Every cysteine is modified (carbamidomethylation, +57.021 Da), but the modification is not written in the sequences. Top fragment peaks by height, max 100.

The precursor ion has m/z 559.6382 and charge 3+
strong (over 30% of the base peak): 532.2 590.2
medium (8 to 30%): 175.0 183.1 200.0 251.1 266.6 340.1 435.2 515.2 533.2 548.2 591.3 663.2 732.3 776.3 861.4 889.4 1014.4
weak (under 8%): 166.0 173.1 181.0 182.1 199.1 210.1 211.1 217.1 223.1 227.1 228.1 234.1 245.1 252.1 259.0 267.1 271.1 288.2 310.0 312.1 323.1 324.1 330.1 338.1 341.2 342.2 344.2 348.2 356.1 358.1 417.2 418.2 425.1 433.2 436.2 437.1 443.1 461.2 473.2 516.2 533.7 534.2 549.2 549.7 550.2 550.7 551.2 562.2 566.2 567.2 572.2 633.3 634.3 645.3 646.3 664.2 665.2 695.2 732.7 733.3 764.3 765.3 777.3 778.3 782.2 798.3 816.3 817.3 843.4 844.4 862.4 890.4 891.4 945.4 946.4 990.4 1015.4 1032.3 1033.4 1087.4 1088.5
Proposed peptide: LHPIEPEESLPFIR
How sure: 99%
Mods: none
Calculated monoisotopic mass: 1675.8934 Da
Precursor error: -0.3 ppm
Share of listed intensity explained: 55%
Bonds covered: 12 of 13
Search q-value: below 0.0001
From protein: Uroporphyrinogen decarboxylase (hemE, Q114U6)
Taxon: Trichodesmium erythraeum
Neutral mass: 1675.893 Da
Order taken from the database: L1-H2
Matched peaks: y4 532.2, b5 590.2, y4 isotope 533.2, y6 732.3, b2 251.1, y7 861.4, y3 435.2, y1 175.0, y4++ 266.6, b9-H2O 1014.4, b5 isotope 591.3, y4-NH3 515.2, b7 816.3, y7 isotope 862.4, b9 1032.3, b9-H2O isotope 1015.4, b4 461.2, y5 645.3, y2 288.2, b7 isotope 817.3, b8 945.4, b9 isotope 1033.4, y8 990.4, y2-NH3 271.1, y3 isotope 436.2, y4-NH3 isotope 516.2, a2 223.1, b12++ 695.2, y5 isotope 646.3, y9 1087.4, b5-H2O 572.2, b8++ 473.2, b3 348.2, b8 isotope 946.4, y9 isotope 1088.5

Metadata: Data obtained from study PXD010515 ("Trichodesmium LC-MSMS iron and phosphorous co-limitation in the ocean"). Taxon: Trichodesmium erythraeum IMS101. Experimental condition: strain: IMS101. Proteolytic enzyme: trypsin. The data come from Orbitrap Fusion. Fragment tolerance: 0.5 m/z.